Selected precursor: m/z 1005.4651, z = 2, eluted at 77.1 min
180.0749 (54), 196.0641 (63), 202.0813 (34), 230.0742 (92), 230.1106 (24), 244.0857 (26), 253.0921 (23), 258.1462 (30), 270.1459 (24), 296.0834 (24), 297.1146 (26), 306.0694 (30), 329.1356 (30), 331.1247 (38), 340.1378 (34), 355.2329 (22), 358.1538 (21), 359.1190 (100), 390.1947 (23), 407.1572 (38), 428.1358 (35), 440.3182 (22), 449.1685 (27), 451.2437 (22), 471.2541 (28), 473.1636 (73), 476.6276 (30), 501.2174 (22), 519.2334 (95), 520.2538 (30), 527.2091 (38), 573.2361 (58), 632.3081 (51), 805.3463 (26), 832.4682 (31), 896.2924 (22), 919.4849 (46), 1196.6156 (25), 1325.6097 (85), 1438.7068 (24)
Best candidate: DNENVINEYSSILEDQK [99%]
Monoisotopic mass: 2008.9225 Da; Bonds covered: 8 of 16; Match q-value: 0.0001; Source protein: Fibrinogen beta chain (Fgb, P14480); Protein's organism: Rattus norvegicus; Residues the ladder does not order: D1-N2, N7-Y9, S10-L13, D15-K17
Peak assignments: 202.08 = a2 | 230.07 = b2 | 258.15 = y2-NH3 | 331.12 = a3 | 359.12 = b3 | 390.19 = y3 | 407.16 = int(NEY) | 451.24 = y8-H2O++ | 473.16 = b4 | 519.23 = y4 | 919.48 = y8 | 1325.61 = y11 | 1438.71 = y12

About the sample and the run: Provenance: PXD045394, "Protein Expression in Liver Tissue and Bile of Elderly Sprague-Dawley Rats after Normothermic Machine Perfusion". Taxonomy: Rattus norvegicus. Sample details: strain: Sprague-Dawley; material: liver tissue. The protease here was trypsin. The data come from impact II.